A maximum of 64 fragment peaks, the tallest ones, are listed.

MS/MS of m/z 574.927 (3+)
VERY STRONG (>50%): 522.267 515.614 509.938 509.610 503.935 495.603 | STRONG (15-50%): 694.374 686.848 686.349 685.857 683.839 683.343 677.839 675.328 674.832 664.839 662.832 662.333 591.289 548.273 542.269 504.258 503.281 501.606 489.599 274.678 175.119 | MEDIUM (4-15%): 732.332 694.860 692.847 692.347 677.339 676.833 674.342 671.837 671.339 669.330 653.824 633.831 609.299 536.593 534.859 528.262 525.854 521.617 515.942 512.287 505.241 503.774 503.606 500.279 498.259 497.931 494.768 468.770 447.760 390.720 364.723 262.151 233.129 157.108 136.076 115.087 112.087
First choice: [+304.2071]-S[+79.9663]RYSRS[+79.9663]PYSR
Probability: 0.60
Not ruled out: [+304.2071]-SRYS[+79.9663]RS[+79.9663]PYSR 0.35
Same sequence; the site is what is uncertain.
Organism: Homo sapiens; Neutral mass: 1721.759 Da
What each peak is, assuming the first:
  522.267 y4
  175.119 y1
  542.269 parent-H3PO4 3+
  591.289 y5-H3PO4
  504.258 y4-H2O
  112.087 immonium R-NH3
  262.151 y2
  390.720 b4-H3PO4 2+
  136.076 immonium Y
  157.108 y1-H2O
  468.770 b5-H3PO4 2+
  505.241 y4-NH3

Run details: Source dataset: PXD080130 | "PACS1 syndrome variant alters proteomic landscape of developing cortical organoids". The sample comes from Homo sapiens. Sample conditions: material: cortical organoids. Digestion protease: trypsin. Acquisition: HCD on Orbitrap Fusion Lumos.